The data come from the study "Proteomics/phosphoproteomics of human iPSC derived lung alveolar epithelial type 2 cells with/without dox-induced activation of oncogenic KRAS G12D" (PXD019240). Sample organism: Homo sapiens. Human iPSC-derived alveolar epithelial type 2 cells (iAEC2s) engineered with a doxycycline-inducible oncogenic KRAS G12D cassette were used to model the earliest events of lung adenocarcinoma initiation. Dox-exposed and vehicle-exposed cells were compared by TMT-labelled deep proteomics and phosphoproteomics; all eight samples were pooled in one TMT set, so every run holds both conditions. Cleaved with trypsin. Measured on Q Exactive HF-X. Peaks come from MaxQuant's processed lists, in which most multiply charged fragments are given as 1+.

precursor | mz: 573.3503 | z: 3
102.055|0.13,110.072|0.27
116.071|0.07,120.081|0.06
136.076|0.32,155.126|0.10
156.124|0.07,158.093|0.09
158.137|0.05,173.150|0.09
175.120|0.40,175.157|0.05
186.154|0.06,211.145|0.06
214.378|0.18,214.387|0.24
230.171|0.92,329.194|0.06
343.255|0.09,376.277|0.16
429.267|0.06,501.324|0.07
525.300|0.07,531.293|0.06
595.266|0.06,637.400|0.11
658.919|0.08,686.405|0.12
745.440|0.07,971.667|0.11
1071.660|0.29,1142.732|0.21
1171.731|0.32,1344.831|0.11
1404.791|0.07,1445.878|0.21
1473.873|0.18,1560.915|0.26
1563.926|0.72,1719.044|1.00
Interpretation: [TMT6plex]-AGAVEK[TMT6plex]GVPLYR [probable, 90%]
Formula: C73[13C]8H134N18[15N]2O20
Intensity explained: 30%
Bond coverage: 3 of 11
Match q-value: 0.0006
Source protein: Alpha-enolase (ENO1, P06733)
Taxon: Homo sapiens
Annotated peaks:
102.055|0.13 E immonium,110.072|0.27 unknown
116.071|0.07 unknown,120.081|0.06 unknown
136.076|0.32 Y immonium,155.126|0.10 unknown
156.124|0.07 unknown,158.093|0.09 y1-NH3
158.137|0.05 unknown,173.150|0.09 unknown
175.120|0.40 y1,175.157|0.05 unknown
186.154|0.06 unknown,211.145|0.06 unknown
214.378|0.18 unknown,214.387|0.24 unknown
230.171|0.92 tag ion,329.194|0.06 unknown
343.255|0.09 unknown,376.277|0.16 unknown
429.267|0.06 b3,501.324|0.07 unknown
525.300|0.07 unknown,531.293|0.06 y4-NH3
595.266|0.06 unknown,637.400|0.11 unknown
658.919|0.08 unknown,686.405|0.12 unknown
745.440|0.07 unknown,971.667|0.11 unknown
1071.660|0.29 b7,1142.732|0.21 unknown
1171.731|0.32 unknown,1344.831|0.11 unknown
1404.791|0.07 unknown,1445.878|0.21 unknown
1473.873|0.18 unknown,1560.915|0.26 unknown
1563.926|0.72 unknown,1719.044|1.00 unknown